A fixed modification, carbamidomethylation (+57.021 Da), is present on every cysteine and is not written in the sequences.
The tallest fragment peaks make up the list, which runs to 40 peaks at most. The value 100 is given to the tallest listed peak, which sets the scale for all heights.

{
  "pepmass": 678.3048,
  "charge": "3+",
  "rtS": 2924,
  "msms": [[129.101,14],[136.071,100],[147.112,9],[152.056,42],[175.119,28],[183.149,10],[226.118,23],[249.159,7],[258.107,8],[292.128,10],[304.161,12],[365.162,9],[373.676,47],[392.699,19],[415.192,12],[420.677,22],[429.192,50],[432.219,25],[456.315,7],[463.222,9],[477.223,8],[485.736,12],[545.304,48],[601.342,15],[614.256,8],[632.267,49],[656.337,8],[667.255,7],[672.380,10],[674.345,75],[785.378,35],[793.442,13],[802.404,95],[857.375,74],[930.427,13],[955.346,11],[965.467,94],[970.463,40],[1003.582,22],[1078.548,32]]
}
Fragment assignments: 175.119 = y1, 226.118 = int. PQ, 258.107 = int. QE, 292.128 = int. YQ, 304.161 = y2, 365.162 = b7-H3PO4++, 392.699 = y6-H2O++, 415.192 = y3-NH3, 429.192 = b8-H3PO4++, 432.219 = y3, 485.736 = b9-H3PO4++, 545.304 = y4, 632.267 = b6-H3PO4, 656.337 = y5-H2O, 674.345 = y5, 785.378 = y6-NH3, 802.404 = y6, 857.375 = b8-H3PO4, 955.346 = b8, 965.467 = y7, 970.463 = b9-H3PO4, 1078.548 = y8
Matches:
1) GS(+79.97)FKDDPQLYQEIQER	0.99
Chemical formula: C85H130N23O33P; Theoretical neutral mass: 2031.8939 Da; Share of listed intensity explained: 68%; Bond coverage: 8 of 15; Source protein: Rho guanine nucleotide exchange factor 16 (ARHGEF16, Q5VV41); Taxon: Homo sapiens; Measured neutral mass: 2031.893 Da

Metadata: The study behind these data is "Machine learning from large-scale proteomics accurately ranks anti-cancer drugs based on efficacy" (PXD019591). The origin of the sample is Homo sapiens. Proteolysis: trypsin. Acquired on Q Exactive Plus.